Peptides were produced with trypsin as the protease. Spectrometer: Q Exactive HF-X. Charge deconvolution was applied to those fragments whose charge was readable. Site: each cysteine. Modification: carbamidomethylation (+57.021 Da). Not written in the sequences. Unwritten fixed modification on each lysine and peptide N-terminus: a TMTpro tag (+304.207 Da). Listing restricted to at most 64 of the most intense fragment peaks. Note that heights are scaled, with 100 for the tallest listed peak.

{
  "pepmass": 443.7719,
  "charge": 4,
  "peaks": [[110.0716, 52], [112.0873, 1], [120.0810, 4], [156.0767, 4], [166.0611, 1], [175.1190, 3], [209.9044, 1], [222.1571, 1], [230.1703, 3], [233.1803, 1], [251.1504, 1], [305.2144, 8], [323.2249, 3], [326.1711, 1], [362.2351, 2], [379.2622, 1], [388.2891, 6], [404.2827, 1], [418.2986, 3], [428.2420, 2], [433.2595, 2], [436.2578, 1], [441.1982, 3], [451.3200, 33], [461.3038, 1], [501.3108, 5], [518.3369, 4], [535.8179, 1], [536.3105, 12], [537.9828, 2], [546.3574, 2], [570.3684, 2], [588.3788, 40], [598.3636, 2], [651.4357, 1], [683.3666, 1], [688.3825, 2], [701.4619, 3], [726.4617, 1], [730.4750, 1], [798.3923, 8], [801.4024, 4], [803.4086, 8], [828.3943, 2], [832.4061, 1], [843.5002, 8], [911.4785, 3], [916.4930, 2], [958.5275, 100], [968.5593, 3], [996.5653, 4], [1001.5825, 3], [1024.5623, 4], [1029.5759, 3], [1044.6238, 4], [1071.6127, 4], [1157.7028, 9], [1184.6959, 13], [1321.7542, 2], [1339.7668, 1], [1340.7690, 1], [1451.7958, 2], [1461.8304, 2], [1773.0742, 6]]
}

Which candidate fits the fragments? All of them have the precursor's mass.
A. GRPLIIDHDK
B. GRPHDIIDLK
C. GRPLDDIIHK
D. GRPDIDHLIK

Candidate C.

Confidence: secure, 99%
Interpreted peaks: 110.0716 (Imm-H); 112.0873 (Imm-R-NH3); 251.1504 (int. IH); 305.2144 (tag ion); 326.1711 (int. PLD); 362.2351 (b1); 441.1982 (int. PLDD); 451.3200 (y1); 501.3108 (b2-NH3); 518.3369 (b2); 536.3105 (b7++); 570.3684 (y2-H2O); 588.3788 (y2); 598.3636 (b3-NH3); 701.4619 (y3); 843.5002 (b5); 958.5275 (b6); 1071.6127 (b7); 1184.6959 (b8); 1321.7542 (b9)